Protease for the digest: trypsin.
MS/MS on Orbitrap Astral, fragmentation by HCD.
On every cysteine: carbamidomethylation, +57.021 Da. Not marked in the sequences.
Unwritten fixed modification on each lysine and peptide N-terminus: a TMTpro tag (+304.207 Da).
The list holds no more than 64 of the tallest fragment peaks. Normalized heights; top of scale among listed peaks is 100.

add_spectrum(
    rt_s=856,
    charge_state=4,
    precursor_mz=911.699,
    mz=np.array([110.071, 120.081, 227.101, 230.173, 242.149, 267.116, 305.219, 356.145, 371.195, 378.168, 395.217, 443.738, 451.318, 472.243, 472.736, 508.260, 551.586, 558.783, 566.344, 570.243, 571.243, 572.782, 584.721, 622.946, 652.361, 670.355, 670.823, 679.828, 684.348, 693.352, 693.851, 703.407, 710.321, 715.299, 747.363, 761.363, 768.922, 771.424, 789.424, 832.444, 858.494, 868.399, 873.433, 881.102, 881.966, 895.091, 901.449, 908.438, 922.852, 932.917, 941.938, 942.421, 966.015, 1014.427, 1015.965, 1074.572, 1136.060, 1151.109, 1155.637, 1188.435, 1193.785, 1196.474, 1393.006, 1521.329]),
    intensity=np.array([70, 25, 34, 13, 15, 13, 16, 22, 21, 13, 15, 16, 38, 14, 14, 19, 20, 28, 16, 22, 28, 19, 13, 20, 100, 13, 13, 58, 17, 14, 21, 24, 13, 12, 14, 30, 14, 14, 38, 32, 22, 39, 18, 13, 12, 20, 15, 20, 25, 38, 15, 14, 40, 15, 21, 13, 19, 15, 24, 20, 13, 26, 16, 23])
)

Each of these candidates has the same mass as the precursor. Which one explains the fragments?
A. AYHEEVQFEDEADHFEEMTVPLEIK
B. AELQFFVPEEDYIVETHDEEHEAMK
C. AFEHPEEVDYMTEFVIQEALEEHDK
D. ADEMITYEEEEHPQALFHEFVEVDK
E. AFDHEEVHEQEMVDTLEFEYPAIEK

Choose C, AFEHPEEVDYMTEFVIQEALEEHDK.

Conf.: 0.99
Fragment assignments:
- 451.318: y1+ +K
- 566.344: y2+ +D
- 703.407: y3+ +H
- 832.444: y4+ +E
- 1074.572: y6+ +LE
- 652.361: b3+ +AFE
- 789.424: b4+ +H
- 395.217: b4++
- 443.738: b5++ +P
- 508.260: b6++ +E
- 572.782: b7++ +E
- 679.828: b9++ +VD
- 761.363: b10++ +Y
- 941.938: b13++ +MTE
- 472.243: y5-H2O++
- 472.736: y5-NH3++
- 693.352: y9-NH3++
- 670.823: b9-H2O++
- 868.399: b12-H2O++
- 932.917: b13-H2O++
- 227.101: int. PE
- 242.149: int. IQ
- 356.145: int. PEE
- 371.195: int. IQE
- 378.168: int. VDY
- 570.243: int. PEEVD
- 110.071: H immonium
- 120.081: F immonium
- 693.851: y9-NH3++ 13C